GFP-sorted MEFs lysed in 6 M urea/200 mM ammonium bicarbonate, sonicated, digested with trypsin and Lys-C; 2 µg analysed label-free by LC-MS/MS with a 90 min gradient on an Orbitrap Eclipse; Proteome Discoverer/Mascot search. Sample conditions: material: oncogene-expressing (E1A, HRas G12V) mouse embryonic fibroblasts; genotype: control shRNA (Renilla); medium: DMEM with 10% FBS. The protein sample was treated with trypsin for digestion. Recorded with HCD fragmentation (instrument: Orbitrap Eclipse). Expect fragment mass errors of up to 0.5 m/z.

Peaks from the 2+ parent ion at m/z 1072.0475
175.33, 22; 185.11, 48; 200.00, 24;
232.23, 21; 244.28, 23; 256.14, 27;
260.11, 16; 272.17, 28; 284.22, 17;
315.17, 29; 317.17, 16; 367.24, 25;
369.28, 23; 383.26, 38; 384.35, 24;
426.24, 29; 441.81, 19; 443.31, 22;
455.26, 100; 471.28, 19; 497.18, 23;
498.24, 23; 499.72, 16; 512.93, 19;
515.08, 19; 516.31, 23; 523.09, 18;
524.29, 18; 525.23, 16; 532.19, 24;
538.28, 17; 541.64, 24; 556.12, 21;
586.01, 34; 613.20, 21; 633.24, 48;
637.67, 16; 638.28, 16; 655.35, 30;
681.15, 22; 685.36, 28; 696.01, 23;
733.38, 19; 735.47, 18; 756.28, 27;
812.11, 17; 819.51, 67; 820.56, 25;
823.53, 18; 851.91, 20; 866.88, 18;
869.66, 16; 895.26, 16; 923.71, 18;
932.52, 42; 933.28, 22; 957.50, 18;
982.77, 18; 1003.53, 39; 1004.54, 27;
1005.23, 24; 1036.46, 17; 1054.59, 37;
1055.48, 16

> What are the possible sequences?
ALAQDGVINEEALSVTELDR - 0.99

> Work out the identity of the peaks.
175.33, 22 n/a; 185.11, 48 b2; 200.00, 24 n/a;
232.23, 21 n/a; 244.28, 23 n/a; 256.14, 27 b3;
260.11, 16 n/a; 272.17, 28 y2-H2O; 284.22, 17 n/a;
315.17, 29 n/a; 317.17, 16 n/a; 367.24, 25 b4-NH3;
369.28, 23 n/a; 383.26, 38 n/a; 384.35, 24 n/a;
426.24, 29 n/a; 441.81, 19 n/a; 443.31, 22 n/a;
455.26, 100 n/a; 471.28, 19 a5; 497.18, 23 n/a;
498.24, 23 n/a; 499.72, 16 n/a; 512.93, 19 n/a;
515.08, 19 n/a; 516.31, 23 n/a; 523.09, 18 n/a;
524.29, 18 n/a; 525.23, 16 n/a; 532.19, 24 y4;
538.28, 17 b6-H2O; 541.64, 24 n/a; 556.12, 21 b6;
586.01, 34 n/a; 613.20, 21 n/a; 633.24, 48 y5;
637.67, 16 n/a; 638.28, 16 b7-NH3; 655.35, 30 b7;
681.15, 22 n/a; 685.36, 28 n/a; 696.01, 23 n/a;
733.38, 19 n/a; 735.47, 18 n/a; 756.28, 27 n/a;
812.11, 17 n/a; 819.51, 67 y7; 820.56, 25 y7 isotope;
823.53, 18 n/a; 851.91, 20 n/a; 866.88, 18 n/a;
869.66, 16 n/a; 895.26, 16 n/a; 923.71, 18 n/a;
932.52, 42 y8; 933.28, 22 n/a; 957.50, 18 n/a;
982.77, 18 n/a; 1003.53, 39 y9; 1004.54, 27 y9 isotope;
1005.23, 24 n/a; 1036.46, 17 n/a; 1054.59, 37 n/a;
1055.48, 16 n/a

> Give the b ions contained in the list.
b2, b3, b6 and b7.

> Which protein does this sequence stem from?
Programmed cell death 6-interacting protein (Pdcd6ip, Q9WU78), residues 587 to 606.

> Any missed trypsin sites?
No.